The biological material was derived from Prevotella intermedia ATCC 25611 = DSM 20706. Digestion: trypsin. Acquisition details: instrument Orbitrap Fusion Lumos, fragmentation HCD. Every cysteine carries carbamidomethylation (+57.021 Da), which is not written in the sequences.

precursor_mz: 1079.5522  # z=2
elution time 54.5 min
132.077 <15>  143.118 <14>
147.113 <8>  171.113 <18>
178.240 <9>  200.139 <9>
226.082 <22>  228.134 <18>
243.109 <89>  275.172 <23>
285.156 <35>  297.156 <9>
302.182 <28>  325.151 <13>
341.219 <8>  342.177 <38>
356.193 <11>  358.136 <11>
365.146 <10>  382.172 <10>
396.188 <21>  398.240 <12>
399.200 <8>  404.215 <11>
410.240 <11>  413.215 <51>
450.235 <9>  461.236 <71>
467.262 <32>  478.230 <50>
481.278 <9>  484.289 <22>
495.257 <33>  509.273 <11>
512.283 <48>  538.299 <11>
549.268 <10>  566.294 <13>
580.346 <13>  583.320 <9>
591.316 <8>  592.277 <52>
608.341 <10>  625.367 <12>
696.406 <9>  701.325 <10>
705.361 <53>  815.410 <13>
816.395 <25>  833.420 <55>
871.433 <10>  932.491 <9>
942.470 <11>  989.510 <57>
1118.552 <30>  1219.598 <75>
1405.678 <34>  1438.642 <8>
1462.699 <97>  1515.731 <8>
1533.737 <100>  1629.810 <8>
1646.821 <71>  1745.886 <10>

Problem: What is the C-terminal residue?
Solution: K, lysine.

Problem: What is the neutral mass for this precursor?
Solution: First m/z − 1.00728, then × 2: 2157.090 Da.

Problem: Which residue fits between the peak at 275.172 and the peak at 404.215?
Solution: The difference is 129.043, which corresponds to glutamate (E), residue mass 129.043.

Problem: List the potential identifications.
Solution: GLNQVIAGWTEGVQLMGEGAK - 99%

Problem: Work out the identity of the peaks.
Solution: 143.118: a2 | 147.113: y1 | 171.113: b2 | 200.139: y2-H2O | 228.134: int(LN) | 243.109: int(NQ) | 275.172: y3 | 285.156: b3 | 341.219: int(QVI) | 342.177: int(NQV) | 356.193: int(LNQ) | 396.188: b4-NH3 | 398.240: int(GVQL) | 404.215: y4 | 413.215: b4 | 461.236: y5 | 484.289: a5 | 495.257: y10++ | 512.283: b5 | 592.277: y6 | 608.341: b6-NH3 | 625.367: b6 | 696.406: b7 | 705.361: y7 | 815.410: y8-H2O | 816.395: y8-NH3 | 833.420: y8 | 932.491: y9 | 989.510: y10 | 1118.552: y11 | 1219.598: y12 | 1405.678: y13 | 1462.699: y14 | 1515.731: y15-H2O | 1533.737: y15 | 1629.810: y16-NH3 | 1646.821: y16 | 1745.886: y17

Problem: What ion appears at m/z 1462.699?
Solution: At m/z 1462.699 the ion is y14, which denotes the last 14 residues (GWTEGVQLMGEGAK), charge 1+.